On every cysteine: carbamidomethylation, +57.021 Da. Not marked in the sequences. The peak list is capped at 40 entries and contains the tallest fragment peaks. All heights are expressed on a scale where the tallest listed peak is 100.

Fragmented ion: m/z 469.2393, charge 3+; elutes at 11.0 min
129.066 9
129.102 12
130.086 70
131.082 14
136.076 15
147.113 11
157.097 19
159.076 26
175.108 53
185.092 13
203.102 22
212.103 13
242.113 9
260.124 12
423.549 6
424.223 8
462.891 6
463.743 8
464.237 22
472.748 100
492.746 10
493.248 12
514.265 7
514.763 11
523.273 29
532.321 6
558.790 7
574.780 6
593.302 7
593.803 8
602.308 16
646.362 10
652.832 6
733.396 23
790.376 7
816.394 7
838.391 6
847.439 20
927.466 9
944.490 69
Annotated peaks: {"y1 +K": 147.113, "y4 +TRQ": 532.321, "y5 +N": 646.362, "y6 +S": 733.396, "y7 +N": 847.439, "y7^2": 424.223, "y8 +P": 944.490, "y8^2": 472.748, "y9^2 +T": 523.273, "y10^2 +A": 558.790, "y11^2 +S": 602.308, "y12^2 +T": 652.832, "b2 +TT": 203.102, "y1-H2O": 129.102, "y1-NH3": 130.086, "y8-NH3": 927.466, "y8-H2O^2": 463.743, "y8-NH3^2": 464.237, "y9-H2O^2": 514.265, "y9-NH3^2": 514.763, "y11-H2O^2": 593.302, "b2-H2O": 185.092, "a2": 175.108, "internal-SA-CO": 131.082, "internal-SA": 159.076, "internal-PN": 212.103, "internal-TSA-H2O": 242.113, "internal-TSA": 260.124, "y11-H2O^2+i": 593.803}
ID: TTSATPNSNTRQK
Confidence: confident
Alternatives: none found
Chemical formula: C55H96N20O23
Error: +0.2 ppm
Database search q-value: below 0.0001
Precursor neutral mass: 1404.696 Da

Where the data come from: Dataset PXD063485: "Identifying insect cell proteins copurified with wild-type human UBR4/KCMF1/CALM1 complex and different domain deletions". The analysed material came from Trichoplusia ni. Conditions of this sample: strain: High Five cells; material: purified recombinant human UBR4/KCMF1/CALM1 complex with copurified insect proteins; extract: HisTrap affinity and size-exclusion purification. The enzyme used for digestion was trypsin. Measured on Orbitrap Exploris 480 (HCD).